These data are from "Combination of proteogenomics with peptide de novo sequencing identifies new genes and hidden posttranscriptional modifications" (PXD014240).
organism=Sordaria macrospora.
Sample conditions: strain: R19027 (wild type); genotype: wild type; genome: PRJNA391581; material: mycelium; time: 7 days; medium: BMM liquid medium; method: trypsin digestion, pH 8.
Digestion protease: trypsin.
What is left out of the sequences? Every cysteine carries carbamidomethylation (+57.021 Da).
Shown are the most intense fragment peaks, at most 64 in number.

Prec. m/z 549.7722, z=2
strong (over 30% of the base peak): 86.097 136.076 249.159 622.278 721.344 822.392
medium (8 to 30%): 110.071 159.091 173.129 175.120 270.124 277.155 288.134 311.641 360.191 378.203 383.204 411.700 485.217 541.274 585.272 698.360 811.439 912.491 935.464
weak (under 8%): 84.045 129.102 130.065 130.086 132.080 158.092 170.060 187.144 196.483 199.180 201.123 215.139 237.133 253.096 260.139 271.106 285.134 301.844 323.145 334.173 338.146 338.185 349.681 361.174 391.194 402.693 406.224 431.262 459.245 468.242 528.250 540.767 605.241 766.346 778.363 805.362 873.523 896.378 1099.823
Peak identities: 86.097 (Imm-L/I); 110.071 (Imm-H); 136.076 (Imm-Y); 158.092 (y1-17); 173.129 (int. TV-28); 175.120 (y1); 187.144 (int. LT-28); 201.123 (int. TV); 215.139 (int. LT); 237.133 (int. VH); 249.159 (a2); 277.155 (b2); 285.134 (int. HF); 311.641 (y4^2); 338.146 (y2); 338.185 (int. TVH); 360.191 (b3-18); 361.174 (y5^2); 378.203 (b3); 402.693 (y6-18^2); 411.700 (y6^2); 468.242 (y7^2); 485.217 (y3); 540.767 (prec-18^2); 605.241 (y4-17); 622.278 (y4); 721.344 (y5); 805.362 (y6-17); 822.392 (y6); 935.464 (y7)
ID: YLTVHFM[Dioxidation]R
Assignment confidence: fairly high, 90%
Other contenders: none close
Chemical formula: C50H75N13O13S; Explained intensity: 73%; Bonds covered: 7 of 7; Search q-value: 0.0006; Observed mass: 1097.530 Da; Stretches of unproven order: none